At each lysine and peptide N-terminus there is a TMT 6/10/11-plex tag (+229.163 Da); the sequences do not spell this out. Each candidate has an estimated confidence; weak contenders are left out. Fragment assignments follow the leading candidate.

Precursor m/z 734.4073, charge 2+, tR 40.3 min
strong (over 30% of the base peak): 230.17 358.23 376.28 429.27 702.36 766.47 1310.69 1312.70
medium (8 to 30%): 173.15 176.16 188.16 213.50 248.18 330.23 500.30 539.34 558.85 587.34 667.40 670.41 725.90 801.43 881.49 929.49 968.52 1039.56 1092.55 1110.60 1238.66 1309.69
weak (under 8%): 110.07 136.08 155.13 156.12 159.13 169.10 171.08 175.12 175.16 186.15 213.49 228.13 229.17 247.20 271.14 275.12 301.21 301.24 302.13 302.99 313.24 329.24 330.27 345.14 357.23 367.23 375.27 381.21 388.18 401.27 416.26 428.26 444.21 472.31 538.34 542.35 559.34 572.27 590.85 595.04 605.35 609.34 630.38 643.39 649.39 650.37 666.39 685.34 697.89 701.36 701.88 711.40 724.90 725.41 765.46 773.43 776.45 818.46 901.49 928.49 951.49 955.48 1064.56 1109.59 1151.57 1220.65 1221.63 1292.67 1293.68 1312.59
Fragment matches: y1 +K = 376.28, y2 +Y = 539.34, y3 +Q = 667.40, y4 +V = 766.47, y5 +D = 881.49, y6 +S = 968.52, y7 +A = 1039.56, y8 +A = 1110.60, b1 +Q = 358.23, b2 +A = 429.27, b3 +A = 500.30, b4 +S = 587.34, b5 +D = 702.36, b6 +V = 801.43, b7 +Q = 929.49, b8 +Y = 1092.55, y3-H2O = 649.39, y3-NH3 = 650.37, y6-NH3 = 951.49, b5-NH3 = 685.34, a1 = 330.23, a2 = 401.27, a3 = 472.31, a4 = 559.34, a6 = 773.43, a7 = 901.49, a8 = 1064.56, precursor-H2O 2+ = 725.41, precursor-NH3 2+ = 725.90, internal-VQ = 228.13, internal-SDV = 302.13, internal-AASD = 345.14, imm(Y) = 136.08, whole tag = 230.17
Shortlist:
1. QAASDVQYK | 99%
Modified residues: only the fixed ones | Calculated mass: 1466.8135 Da | Share of listed intensity explained: 65% | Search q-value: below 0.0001 | Protein match: Nebulin (NEB, F6U1P4) | Precursor neutral mass: 1466.800 Da | Order not shown by the fragments: none

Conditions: The sample under study is from Equus caballus. Conditions of this sample: strain: Warmblood; material: gluteus medius muscle; mixed groups: myofibrillar myopathy and control horses in one TMT10 set; extract: RIPA buffer protein extract, tryptic peptides. Proteolysis was carried out with trypsin. The mass spectrometer used for acquisition was Q Exactive HF.